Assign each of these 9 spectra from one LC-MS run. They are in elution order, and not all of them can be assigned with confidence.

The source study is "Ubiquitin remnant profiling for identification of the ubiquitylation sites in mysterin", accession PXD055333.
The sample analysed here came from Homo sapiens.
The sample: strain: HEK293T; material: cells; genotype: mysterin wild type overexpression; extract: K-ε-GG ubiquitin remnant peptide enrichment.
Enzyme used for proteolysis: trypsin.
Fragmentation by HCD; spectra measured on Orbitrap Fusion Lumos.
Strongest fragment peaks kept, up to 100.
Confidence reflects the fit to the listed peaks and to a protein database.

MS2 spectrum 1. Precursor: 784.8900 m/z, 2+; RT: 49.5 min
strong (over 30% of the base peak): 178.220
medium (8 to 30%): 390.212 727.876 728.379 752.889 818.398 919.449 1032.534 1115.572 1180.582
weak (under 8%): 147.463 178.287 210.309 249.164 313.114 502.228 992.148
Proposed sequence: K[+114.0429]FM[+15.9949]ITGGNLQDSK
Probability correct: 90%
Modified residues: a diglycine remnant of ubiquitin on K1 and oxidation on M3
Explained intensity: 31%
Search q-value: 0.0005
Protein: Deoxyribonuclease TATDN1 (TATDN1, Q6P1N9)
Location: 46-58
Peak assignments: 919.45 is y9 | 818.40 is y8 | 1115.57 is y11-CH4SO | 752.89 is precursor-CH4SO(2+) | 1032.53 is y10 | 390.21 is b2

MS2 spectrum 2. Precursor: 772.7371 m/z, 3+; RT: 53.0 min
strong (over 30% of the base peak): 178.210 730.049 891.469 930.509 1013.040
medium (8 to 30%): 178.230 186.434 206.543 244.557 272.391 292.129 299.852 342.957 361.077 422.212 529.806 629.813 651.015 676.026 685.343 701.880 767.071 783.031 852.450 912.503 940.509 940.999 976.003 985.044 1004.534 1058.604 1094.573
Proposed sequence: GAYGSVNK[+114.0429]MVHKPSGQIMAVK
Probability correct: 90%
Modified residues: a diglycine remnant of ubiquitin on K8
Explained intensity: 43%
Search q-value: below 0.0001
Protein: Dual specificity mitogen-activated protein kinase kinase 4 (MAP2K4, P45985)
Location: 111-131
Peak assignments: 930.51 is y9 | 1013.04 is y18(2+) | 730.05 is y19(3+) | 1058.60 is y10 | 529.81 is y10(2+) | 1094.57 is y19(2+) | 292.13 is b3 | 1004.53 is y18-NH3(2+) | 912.50 is y9-H2O | 685.34 is b12-NH3(2+)

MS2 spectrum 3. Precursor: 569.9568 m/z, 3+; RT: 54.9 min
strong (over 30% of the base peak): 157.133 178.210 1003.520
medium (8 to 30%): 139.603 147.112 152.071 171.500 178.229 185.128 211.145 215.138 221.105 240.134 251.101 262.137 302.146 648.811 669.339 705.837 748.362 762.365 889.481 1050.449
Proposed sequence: ALIDYENSNK[+114.0429]ALDK
Probability correct: 90%
Modified residues: a diglycine remnant of ubiquitin on K10
Explained intensity: 37%
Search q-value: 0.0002
Protein: Sorting nexin-5 (SNX5, Q9Y5X3)
Location: 315-328
Peak assignments: 157.13 is a2 | 1003.52 is y8 | 889.48 is y7 | 185.13 is b2 | 762.37 is y12(2+) | 705.84 is y11(2+) | 147.11 is y1 | 262.14 is y2

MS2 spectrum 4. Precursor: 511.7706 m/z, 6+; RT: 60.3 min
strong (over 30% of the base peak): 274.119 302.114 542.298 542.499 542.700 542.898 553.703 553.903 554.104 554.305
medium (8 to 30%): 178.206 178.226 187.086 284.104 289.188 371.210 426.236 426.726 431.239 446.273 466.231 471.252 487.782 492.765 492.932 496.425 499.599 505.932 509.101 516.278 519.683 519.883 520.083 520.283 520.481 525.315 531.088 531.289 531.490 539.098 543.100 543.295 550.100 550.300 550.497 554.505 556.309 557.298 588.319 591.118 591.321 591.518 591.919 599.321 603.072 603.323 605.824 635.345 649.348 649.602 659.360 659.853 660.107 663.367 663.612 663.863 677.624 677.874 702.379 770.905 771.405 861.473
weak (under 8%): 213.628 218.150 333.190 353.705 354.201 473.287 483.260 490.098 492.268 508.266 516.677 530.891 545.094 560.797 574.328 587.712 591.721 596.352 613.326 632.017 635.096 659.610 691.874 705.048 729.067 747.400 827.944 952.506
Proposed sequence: DWIKDRVEQIK[+114.0429]EYHHLHQAVHAAK
Probability correct: 60%
Not ruled out: DWIK[+114.0429]DRVEQIKEYHHLHQAVHAAK (confidence 35%)
Same sequence; the site is what is uncertain.
Protein: E3 ubiquitin-protein ligase RNF213 (RNF213, Q63HN8)
Location: 1334-1357
Peak assignments (first sequence): 274.12 is a2 | 302.11 is b2 | 556.31 is y10(2+) | 284.10 is b2-H2O | 431.24 is y8(2+) | 471.25 is y12(3+) | 543.30 is b4 | 371.21 is y10(3+) | 525.32 is y5 | 487.78 is y9(2+) | 289.19 is y3 | 861.47 is y8 | 218.15 is y2 | 827.94 is b12(2+) | 213.63 is y4(2+) | 596.35 is y6 | 354.20 is y7-NH3(2+)

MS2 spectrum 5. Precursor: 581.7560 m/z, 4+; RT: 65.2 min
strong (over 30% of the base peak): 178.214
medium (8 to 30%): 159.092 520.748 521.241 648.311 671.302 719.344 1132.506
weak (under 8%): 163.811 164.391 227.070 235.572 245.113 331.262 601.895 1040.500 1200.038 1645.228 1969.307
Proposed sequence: DK[+114.0429]YMTETWDPSHAPDNFR
Probability correct: 90%
Modified residues: a diglycine remnant of ubiquitin on K2
Explained intensity: 31%
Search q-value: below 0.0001
Protein: Solute carrier family 12 member 4 (SLC12A4, Q9UP95)
Location: 987-1004
Peak assignments: 520.75 is y9(2+) | 648.31 is y5 | 719.34 is y6 | 521.24 is b3 | 671.30 is y11(2+) | 159.09 is imm(W) | 1040.50 is y9

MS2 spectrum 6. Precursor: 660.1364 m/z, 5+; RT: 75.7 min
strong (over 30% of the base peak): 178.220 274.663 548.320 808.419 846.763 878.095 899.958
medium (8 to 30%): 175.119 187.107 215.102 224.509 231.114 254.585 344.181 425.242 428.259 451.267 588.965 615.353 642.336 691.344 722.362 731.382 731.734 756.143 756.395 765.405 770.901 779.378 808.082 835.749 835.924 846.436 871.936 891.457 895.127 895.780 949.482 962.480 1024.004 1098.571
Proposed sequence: EFVTHPK[+114.0429]WAHLDIAGVM[+15.9949]TNKDEVPYLR
Probability correct: 50%
Not ruled out: EFVTHPKWAHLDIAGVM[+15.9949]TNK[+114.0429]DEVPYLR (confidence 10%)
Same sequence; the site is what is uncertain.
Peak assignments (first sequence): 548.32 is y4 | 274.66 is y4(2+) | 899.96 is b15-H2O(2+) | 835.92 is b13-H2O(2+) | 779.38 is b12-H2O(2+) | 895.13 is y22(3+) | 871.94 is b14-NH3(2+) | 451.27 is y3 | 891.46 is y7 | 175.12 is y1 | 691.34 is y11(2+) | 722.36 is b11-NH3(2+)

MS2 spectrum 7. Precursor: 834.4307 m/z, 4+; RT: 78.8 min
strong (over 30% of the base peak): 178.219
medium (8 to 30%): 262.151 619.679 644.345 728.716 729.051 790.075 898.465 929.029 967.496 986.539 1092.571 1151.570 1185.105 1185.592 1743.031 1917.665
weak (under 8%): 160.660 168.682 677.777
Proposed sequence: KLEC[+57.0215]LPPEPSPDDPESVK[+114.0429]IIFKLPNDSR
Probability correct: 45%
Not ruled out: KLEC[+57.0215]LPPEPSPDDPESVKIIFK[+114.0429]LPNDSR (confidence 10%)
Same sequence; the site is what is uncertain.
Peak assignments (first sequence): 1092.57 is y18(2+) | 967.50 is b8 | 644.35 is b5 | 929.03 is y15(2+) | 619.68 is y15(3+) | 1151.57 is b10 | 986.54 is y16(2+) | 262.15 is y2 | 728.72 is y18(3+) | 790.08 is y20(3+)

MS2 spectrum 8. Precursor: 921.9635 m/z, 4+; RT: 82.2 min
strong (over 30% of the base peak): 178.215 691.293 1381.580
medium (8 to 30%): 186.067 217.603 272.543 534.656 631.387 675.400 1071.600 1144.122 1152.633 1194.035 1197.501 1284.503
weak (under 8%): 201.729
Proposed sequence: K[+114.0429]TSEVDLAKPLVKFIQQTYPSGGEEQAQYC[+57.0215]R
Probability correct: 35%
Not ruled out: KTSEVDLAK[+114.0429]PLVKFIQQTYPSGGEEQAQYC[+57.0215]R (confidence 10%); KTSEVDLAKPLVK[+114.0429]FIQQTYPSGGEEQAQYC[+57.0215]R (confidence 10%)
Same sequence; the site is what is uncertain.
Peak assignments (first sequence): 1381.58 is y12 | 691.29 is y12(2+) | 1152.63 is b19(2+) | 1197.50 is y10 | 1144.12 is b19-NH3(2+)

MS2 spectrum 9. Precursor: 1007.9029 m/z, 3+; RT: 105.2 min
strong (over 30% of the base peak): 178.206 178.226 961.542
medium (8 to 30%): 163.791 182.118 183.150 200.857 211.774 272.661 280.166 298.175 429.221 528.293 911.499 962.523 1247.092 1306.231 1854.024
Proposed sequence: LSPLPSLMVVMPLAQIK[+114.0429]QPMTLGTITK
Probability correct: 60%
Peak assignments: 961.54 is y9 | 1854.02 is y16 | 1306.23 is y23(2+) | 298.18 is b3 | 280.17 is b3-H2O